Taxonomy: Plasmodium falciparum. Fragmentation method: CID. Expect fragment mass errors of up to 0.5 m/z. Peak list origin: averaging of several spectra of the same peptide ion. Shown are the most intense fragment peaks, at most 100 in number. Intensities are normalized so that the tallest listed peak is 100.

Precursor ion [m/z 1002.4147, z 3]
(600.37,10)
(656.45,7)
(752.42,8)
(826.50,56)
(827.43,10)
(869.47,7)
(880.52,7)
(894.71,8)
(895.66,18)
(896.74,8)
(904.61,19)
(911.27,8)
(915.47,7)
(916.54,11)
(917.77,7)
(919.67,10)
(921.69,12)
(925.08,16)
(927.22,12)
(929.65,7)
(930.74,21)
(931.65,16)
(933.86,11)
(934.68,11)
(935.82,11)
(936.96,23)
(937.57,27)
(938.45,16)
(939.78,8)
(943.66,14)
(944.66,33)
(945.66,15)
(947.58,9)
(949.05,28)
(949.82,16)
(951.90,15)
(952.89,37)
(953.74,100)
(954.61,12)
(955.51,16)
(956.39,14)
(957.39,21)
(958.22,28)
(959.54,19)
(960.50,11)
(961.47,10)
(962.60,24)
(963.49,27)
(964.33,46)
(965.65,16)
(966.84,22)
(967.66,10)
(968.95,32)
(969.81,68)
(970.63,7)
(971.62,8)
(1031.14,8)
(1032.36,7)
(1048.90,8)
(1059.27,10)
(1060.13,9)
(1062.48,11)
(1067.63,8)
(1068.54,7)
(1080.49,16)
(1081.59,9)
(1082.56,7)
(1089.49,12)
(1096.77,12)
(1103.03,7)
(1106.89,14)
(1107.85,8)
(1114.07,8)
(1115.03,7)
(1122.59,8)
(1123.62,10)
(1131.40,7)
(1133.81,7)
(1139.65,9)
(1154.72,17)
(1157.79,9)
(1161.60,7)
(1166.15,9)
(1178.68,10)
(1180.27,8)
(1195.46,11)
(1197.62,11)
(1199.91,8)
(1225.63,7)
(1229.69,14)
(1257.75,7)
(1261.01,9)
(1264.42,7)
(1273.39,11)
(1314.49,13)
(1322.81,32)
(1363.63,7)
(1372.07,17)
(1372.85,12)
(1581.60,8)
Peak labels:
mz,ion
1581.60,y13
1197.62,b10
656.45,b11²⁺
1229.69,b20²⁺
1322.81,b22²⁺
1372.07,b23²⁺
1123.62,b19-H3PO4²⁺
969.81,parent-H3PO4³⁺
Plausible peptides:
1) KNELLEENNLNINDS[Phospho]NES[Phospho]INGEVED [0.99]
Share of listed intensity explained: 11%
Backbone bonds with an ion: 6 of 24
Order not shown by the fragments: K1-L10, N13-N20, G21-E22, E24-D25